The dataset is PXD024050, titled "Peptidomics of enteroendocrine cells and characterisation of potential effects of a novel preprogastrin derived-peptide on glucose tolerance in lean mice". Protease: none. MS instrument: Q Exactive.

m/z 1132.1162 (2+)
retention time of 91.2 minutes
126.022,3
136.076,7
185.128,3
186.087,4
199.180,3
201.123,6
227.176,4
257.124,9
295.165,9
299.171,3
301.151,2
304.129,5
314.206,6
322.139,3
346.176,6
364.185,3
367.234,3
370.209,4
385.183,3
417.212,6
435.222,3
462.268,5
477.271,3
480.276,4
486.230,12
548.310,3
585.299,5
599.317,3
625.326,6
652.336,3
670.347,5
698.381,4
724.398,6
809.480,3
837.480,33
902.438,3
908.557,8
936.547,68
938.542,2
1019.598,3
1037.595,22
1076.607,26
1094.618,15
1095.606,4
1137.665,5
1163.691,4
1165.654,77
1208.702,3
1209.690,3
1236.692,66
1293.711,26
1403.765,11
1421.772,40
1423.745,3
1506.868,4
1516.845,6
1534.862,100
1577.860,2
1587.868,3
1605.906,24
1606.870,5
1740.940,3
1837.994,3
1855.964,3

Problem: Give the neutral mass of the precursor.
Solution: 2262.218 Da = 2 × (m/z − 1.00728).

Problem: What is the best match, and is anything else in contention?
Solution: [+42.0106]-SEPIRVLVTGAAGQIAYSLLY (firm)

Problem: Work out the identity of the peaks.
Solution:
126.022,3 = ?
136.076,7 = immonium Y
185.128,3 = internal-IA
186.087,4 = internal-GQ
199.180,3 = internal-LL-CO
201.123,6 = internal-VT
227.176,4 = internal-LL
257.124,9 = internal-AGQ
295.165,9 = y2
299.171,3 = internal-GQI
301.151,2 = internal-TGAA
304.129,5 = internal-AYS-H2O
314.206,6 = internal-LVT
322.139,3 = internal-AYS
346.176,6 = internal-YSL-H2O
364.185,3 = internal-YSL
367.234,3 = ?
370.209,4 = internal-AGQI
385.183,3 = ?
417.212,6 = ?
435.222,3 = internal-IAYS
462.268,5 = ?
477.271,3 = y4-H2O
480.276,4 = ?
486.230,12 = ?
548.310,3 = ?
585.299,5 = ?
599.317,3 = ?
625.326,6 = b5
652.336,3 = ?
670.347,5 = ?
698.381,4 = ?
724.398,6 = b6
809.480,3 = ?
837.480,33 = b7
902.438,3 = ?
908.557,8 = a8
936.547,68 = b8
938.542,2 = ?
1019.598,3 = ?
1037.595,22 = b9
1076.607,26 = b10-H2O
1094.618,15 = b10
1095.606,4 = ?
1137.665,5 = a11
1163.691,4 = ?
1165.654,77 = b11
1208.702,3 = a12
1209.690,3 = ?
1236.692,66 = b12
1293.711,26 = b13
1403.765,11 = b14-H2O
1421.772,40 = b14
1423.745,3 = ?
1506.868,4 = a15
1516.845,6 = b15-H2O
1534.862,100 = b15
1577.860,2 = ?
1587.868,3 = b16-H2O
1605.906,24 = b16
1606.870,5 = ?
1740.940,3 = ?
1837.994,3 = ?
1855.964,3 = ?

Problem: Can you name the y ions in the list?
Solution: y2.

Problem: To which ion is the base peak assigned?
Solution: mz=1534.862; ion=b15; description=the first 15 residues (SEPIRVLVTGAAGQI), charge 1+

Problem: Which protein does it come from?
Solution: Malate dehydrogenase, cytoplasmic (Mdh1, P14152), residues 2 to 22.

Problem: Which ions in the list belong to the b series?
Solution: b5, b6, b7, b8, b9, b10, b11, b12, b13, b14, b15 and b16.